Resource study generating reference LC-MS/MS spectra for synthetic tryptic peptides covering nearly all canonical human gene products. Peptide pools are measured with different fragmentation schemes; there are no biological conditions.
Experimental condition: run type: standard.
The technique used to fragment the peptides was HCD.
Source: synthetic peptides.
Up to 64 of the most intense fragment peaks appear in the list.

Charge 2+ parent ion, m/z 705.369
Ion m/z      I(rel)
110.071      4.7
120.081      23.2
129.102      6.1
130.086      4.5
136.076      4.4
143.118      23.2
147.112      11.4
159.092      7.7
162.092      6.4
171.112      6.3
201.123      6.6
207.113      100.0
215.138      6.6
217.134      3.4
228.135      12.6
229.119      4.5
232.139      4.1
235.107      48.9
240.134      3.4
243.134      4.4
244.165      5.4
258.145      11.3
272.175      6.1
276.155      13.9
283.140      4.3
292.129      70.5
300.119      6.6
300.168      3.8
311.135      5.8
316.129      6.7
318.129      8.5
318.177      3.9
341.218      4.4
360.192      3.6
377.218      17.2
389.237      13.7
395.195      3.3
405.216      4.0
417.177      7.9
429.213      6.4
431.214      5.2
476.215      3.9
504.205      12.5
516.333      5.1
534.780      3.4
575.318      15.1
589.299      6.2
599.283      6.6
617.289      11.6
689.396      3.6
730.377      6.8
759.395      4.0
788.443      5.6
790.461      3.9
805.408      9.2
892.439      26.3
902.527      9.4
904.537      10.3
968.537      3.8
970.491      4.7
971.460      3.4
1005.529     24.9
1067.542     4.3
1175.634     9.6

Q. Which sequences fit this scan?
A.
1. SFGILSTEWIEK, very high, 99%

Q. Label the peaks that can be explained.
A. 120.081 is Imm-F | 129.102 is y1-H2O | 130.086 is y1-NH3 | 143.118 is int GI-CO | 147.112 is y1 | 159.092 is Imm-W | 171.112 is int GI | 201.123 is int LS | 207.113 is a2 | 215.138 is int IE-CO | 235.107 is b2 | 243.134 is int IE | 258.145 is y2-H2O | 272.175 is int WI-CO | 276.155 is y2 | 292.129 is b3 | 300.119 is int STE-H2O | 300.168 is int WI | 316.129 is int EW | 318.129 is int STE | 377.218 is a4 | 389.237 is y3 | 405.216 is b4 | 417.177 is int TEW | 429.213 is int EWI | 431.214 is int LSTE | 504.205 is int STEW | 575.318 is y4 | 805.408 is y6 | 892.439 is y7 | 1005.529 is y8 | 1175.634 is y10

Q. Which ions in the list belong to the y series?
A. y1, y2, y3, y4, y6, y7, y8 and y10.